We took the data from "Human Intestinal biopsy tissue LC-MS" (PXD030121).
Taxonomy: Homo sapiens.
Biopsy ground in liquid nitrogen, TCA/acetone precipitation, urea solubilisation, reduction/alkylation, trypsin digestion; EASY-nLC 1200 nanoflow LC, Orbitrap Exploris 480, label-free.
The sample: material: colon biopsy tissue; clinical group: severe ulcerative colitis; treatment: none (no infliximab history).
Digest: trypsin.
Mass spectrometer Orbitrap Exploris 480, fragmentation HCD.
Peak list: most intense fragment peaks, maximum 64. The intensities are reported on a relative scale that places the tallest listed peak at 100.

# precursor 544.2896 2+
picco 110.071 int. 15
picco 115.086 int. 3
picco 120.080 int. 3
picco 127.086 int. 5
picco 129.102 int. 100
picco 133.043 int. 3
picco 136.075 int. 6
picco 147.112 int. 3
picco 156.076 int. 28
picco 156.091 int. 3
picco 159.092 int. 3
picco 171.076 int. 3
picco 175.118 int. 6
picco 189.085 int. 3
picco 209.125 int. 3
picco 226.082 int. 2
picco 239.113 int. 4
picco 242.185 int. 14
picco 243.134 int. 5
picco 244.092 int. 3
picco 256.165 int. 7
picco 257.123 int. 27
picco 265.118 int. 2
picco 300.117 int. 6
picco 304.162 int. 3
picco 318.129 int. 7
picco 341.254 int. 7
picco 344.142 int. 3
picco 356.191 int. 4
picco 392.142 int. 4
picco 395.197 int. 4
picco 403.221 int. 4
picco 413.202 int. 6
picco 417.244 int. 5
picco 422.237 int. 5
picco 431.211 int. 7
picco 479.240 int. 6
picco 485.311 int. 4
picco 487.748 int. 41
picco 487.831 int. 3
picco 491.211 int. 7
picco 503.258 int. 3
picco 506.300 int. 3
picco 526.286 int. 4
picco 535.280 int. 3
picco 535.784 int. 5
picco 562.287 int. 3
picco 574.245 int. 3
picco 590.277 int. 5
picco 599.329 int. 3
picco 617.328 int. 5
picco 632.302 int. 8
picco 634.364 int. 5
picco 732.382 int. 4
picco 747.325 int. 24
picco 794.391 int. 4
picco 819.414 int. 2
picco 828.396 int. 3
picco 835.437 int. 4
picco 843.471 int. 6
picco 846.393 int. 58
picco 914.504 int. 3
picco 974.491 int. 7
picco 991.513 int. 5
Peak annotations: 156.08 y1, 257.12 y2, 356.19 y3, 503.26 y4, 632.30 y5, 747.33 y6, 846.39 y7, 974.49 y8, 487.75 y8²⁺, 242.19 b2, 341.25 b3, 732.38 b6, 239.11 y2-H2O, 479.24 y8-NH3²⁺, 535.28 parent-H2O²⁺, 344.14 internal-VDE, 392.14 internal-DEF, 491.21 internal-VDEF, 110.07 immonium H, 120.08 immonium F
Possible peptides:
1) IKVDEFVTH - high
PTMs: none
Elemental formula: C50H78N12O15
Calculated monoisotopic mass: 1086.5710 Da
Precursor mass error: -5.8 ppm
Matched intensity: 49%
Bonds covered: 8 of 8
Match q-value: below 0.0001
From protein: Alcohol dehydrogenase class-3 (ADH5, P11766)
Position in protein: 340-348
Organism: Homo sapiens